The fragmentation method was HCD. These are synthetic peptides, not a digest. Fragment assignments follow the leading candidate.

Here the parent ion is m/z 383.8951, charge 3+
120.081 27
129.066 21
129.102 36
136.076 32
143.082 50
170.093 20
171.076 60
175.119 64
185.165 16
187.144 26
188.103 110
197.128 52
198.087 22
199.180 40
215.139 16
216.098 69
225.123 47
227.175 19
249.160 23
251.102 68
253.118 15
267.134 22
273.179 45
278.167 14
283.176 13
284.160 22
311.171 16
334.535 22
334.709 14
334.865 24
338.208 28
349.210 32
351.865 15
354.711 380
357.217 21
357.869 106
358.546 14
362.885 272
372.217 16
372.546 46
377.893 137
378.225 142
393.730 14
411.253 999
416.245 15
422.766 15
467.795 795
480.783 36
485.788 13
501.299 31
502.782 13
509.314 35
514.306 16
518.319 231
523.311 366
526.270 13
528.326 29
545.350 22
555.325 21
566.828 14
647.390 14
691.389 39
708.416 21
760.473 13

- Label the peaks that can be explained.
  136.08 imm(Y) | 175.12 y1 | 187.14 internal TL-28 | 188.10 a2 | 197.13 internal TL-18 | 198.09 b2-18 | 199.18 internal LL-28 | 215.14 internal TL | 216.10 b2 | 227.18 internal LL | 273.18 y4^2+ | 311.17 b3-18 | 354.71 y5^2+ | 377.89 p-18^3+ | 378.23 p-17^3+ | 411.25 y6^2+ | 467.80 y7^2+ | 509.31 y8-18^2+ | 518.32 y8^2+ | 528.33 y4-17 | 545.35 y4 | 691.39 y5-17 | 708.42 y5

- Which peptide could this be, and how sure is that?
  NTLLYTLRR
Probability: 99%